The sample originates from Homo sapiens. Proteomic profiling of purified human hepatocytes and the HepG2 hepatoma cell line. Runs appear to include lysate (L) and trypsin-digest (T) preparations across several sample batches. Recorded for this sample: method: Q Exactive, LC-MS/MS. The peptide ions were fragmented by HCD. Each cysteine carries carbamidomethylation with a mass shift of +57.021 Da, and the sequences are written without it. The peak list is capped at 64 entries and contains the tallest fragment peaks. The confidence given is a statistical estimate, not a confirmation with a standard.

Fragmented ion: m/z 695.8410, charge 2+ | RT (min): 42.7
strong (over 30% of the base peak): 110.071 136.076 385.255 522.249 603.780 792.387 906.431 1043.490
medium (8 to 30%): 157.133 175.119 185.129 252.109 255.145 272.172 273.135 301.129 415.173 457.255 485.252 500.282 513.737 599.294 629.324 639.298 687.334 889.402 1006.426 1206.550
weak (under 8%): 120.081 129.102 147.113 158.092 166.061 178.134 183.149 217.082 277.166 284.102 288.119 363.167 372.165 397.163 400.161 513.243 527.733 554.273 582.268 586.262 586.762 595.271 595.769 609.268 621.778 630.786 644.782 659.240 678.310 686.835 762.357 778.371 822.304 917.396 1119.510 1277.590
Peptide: LAYHNYEDLPR [99%]
Modifications: none; Precursor mass error: -0.2 ppm; Share of listed intensity explained: 90%; Bonds covered: 10 of 10; Protein's organism: Homo sapiens; Precursor neutral mass: 1389.667 Da; Order not shown by the fragments: none
Peak identities:
* 110.071 = H immonium
* 136.076 = Y immonium
* 157.133 = a2
* 158.092 = y1-17
* 175.119 = y1
* 185.129 = b2
* 252.109 = HN internal
* 255.145 = y2-17
* 272.172 = y2
* 273.135 = YH-28 internal
* 301.129 = YH internal
* 372.165 = AYH internal
* 385.255 = y3
* 415.173 = YHN internal
* 457.255 = a4
* 485.252 = b4
* 500.282 = y4
* 513.243 = y8-18^2
* 513.737 = y8-17^2
* 522.249 = y8^2
* 582.268 = b5-17
* 595.271 = y9-17^2
* 595.769 = y9-17^2 13C
* 599.294 = b5
* 603.780 = y9^2
* 629.324 = y5
* 630.786 = y10-17^2
* 639.298 = y10^2
* 686.835 = p-18^2
* 687.334 = p-17^2
* 762.357 = b6
* 792.387 = y6
* 889.402 = y7-17
* 906.431 = y7
* 1006.426 = b8
* 1043.490 = y8
* 1119.510 = b9
* 1206.550 = y9
* 1277.590 = y10